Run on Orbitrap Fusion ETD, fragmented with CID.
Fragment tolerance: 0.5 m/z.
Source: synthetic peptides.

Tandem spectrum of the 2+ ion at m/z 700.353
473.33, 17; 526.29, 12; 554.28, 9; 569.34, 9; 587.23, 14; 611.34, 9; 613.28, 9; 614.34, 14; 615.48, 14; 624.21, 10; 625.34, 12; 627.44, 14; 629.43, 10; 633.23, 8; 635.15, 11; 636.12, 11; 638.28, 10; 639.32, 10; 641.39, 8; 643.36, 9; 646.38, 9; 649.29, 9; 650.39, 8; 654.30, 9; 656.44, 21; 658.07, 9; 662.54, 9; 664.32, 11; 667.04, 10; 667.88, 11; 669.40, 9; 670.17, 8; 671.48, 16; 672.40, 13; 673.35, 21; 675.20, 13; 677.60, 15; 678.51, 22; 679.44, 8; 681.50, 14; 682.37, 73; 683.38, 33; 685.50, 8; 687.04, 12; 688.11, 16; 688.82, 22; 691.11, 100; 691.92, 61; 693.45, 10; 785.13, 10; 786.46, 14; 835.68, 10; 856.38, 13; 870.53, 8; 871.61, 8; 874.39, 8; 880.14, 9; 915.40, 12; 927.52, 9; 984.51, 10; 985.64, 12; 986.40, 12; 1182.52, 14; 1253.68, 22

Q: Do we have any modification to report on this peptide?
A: Modifications to report: none.

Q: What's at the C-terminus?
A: Q, glutamine.

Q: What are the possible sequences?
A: AISAAAEIFHGNAQ, probability 0.99

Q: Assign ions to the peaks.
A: 691.11 -> p-H2O++, 1253.68 -> b13+, 673.35 -> y6+, 614.34 -> b7+, 1182.52 -> b12+, 786.46 -> y7+, 915.40 -> y8+, 526.29 -> y5+

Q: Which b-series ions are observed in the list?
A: b7, b12 and b13.

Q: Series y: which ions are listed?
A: y5, y6, y7 and y8.

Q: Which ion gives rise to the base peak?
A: m/z 691.11 is assigned as p-H2O++, that is, the whole peptide after loss of water.

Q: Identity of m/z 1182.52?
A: Ion: b12+. m/z: 1182.52. Corresponds to the first 12 residues (AISAAAEIFHGN), charge 1+.